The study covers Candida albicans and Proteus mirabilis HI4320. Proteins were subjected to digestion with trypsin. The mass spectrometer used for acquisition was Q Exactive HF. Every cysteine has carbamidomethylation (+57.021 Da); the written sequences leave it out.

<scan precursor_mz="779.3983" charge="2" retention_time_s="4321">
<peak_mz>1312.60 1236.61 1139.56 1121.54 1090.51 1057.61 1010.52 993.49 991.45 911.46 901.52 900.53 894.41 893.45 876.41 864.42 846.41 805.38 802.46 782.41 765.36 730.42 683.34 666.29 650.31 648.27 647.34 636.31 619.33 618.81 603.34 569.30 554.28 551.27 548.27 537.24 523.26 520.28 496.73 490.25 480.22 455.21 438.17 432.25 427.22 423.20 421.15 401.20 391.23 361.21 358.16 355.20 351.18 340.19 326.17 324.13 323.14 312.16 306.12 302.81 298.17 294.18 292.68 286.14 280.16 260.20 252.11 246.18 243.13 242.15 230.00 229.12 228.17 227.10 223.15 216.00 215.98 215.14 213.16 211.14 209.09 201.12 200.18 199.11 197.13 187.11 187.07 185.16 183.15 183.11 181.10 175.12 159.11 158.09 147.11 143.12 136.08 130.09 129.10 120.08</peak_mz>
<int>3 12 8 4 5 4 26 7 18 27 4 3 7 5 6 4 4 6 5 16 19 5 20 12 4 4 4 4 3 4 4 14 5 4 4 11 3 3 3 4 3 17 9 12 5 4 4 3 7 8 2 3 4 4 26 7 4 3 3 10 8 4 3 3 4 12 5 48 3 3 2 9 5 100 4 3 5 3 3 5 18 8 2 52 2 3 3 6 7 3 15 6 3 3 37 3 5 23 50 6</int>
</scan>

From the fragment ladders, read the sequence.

The neutral mass of the precursor (m/z 779.3983, 2+) is 1556.782 Da.

Reading from the C-terminal end, the y series starts at water plus a proton (19.018):
y1 147.11: +128.09 = K
y2 246.18: +99.07 = V
y3 361.21: +115.03 = D
y4 432.25: +71.04 = A
y5 569.30: +137.05 = H
y6 683.34: +114.04 = N
y7 782.41: +99.07 = V
y8 911.46: +129.05 = E
y9 1010.52: +99.06 = V
y10 1139.56: +129.04 = E
y11 1236.61: +97.05 = P
Between the last y ion and the whole peptide (MH+): 321.18 = an unassigned stretch

The b ions, taken from the N-terminus, build up from a proton (1.007):
b2 209.09: +208.08 = tentatively A + H, order unknown
b(n) 548.27: +339.18 = an unassigned stretch
b(n) 647.34: +99.07 = V
b(n) 1312.60: +665.26 = an unassigned stretch
Interval from the last b ion to the full peptide (MH+ less H2O): 227.18 = tentatively K + V, order unknown

Between the cleavages of b 209.09 and y 1236.61, by the precursor mass: 113.10 = L/I

Together the steps give [208.08 Da]LPEVEVNHADVK, with each open stretch written as its mass. I and L are not distinguished.

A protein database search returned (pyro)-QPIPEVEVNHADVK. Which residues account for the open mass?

(pyro)-QP accounts for the 208.08 gap (calc. 208.085).
Whole peptide: calculated 1556.783 Da, measured 1556.782.

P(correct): 99%
Interpreted peaks: 129.10 is y1-H2O | 246.18 is y2 | 147.11 is y1 | 911.46 is y8 | 326.17 is int PEV | 1010.52 is y9 | 130.09 is y1-NH3 | 683.34 is y6 | 209.09 is b2 | 455.21 is int PEVE | 782.41 is y7 | 181.10 is a2 | 569.30 is y5 | 432.25 is y4 | 1236.61 is y11 | 438.17 is int NHAD | 361.21 is y3 | 1139.56 is y10 | 324.13 is int HAD | 993.49 is y9-NH3 | 228.17 is y2-H2O | 554.28 is int PEVEV | 893.45 is y8-H2O | 647.34 is b6 | 323.14 is int NHA | 1121.54 is y10-H2O | 294.18 is a3 | 351.18 is int VNH | 340.19 is int IPE | 618.81 is y11 2+ | 548.27 is b5 | 1312.60 is b12 | 520.28 is a5 | 286.14 is int ADV